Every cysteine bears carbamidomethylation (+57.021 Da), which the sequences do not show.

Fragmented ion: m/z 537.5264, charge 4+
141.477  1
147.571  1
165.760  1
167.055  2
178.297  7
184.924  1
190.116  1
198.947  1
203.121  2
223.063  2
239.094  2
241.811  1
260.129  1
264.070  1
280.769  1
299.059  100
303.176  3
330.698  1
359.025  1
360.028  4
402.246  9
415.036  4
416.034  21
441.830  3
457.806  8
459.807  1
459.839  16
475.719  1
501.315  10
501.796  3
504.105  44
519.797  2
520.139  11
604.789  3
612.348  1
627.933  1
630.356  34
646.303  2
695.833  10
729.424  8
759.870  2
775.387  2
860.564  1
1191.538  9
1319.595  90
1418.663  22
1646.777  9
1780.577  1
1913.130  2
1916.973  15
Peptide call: VMGQALPELVDQVVEVVQR, carrying a calcium ion in place of two protons (+37.947 Da) at an undetermined site (0.90)
Observed mass: 2146.076 Da
Labelled peaks:
303.18  y2
402.25  y3
501.32  y4
630.36  y5
729.42  y6
1916.97  y17
1191.54  b11
1319.60  b12
1418.66  b13
1646.78  b15
612.35  y5-H2O
203.12  a2

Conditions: Proteins were cut into peptides with trypsin. Instrument for these spectra: Orbitrap Fusion Lumos. Where isotope peaks gave a fragment's charge, it was converted to its singly charged m/z.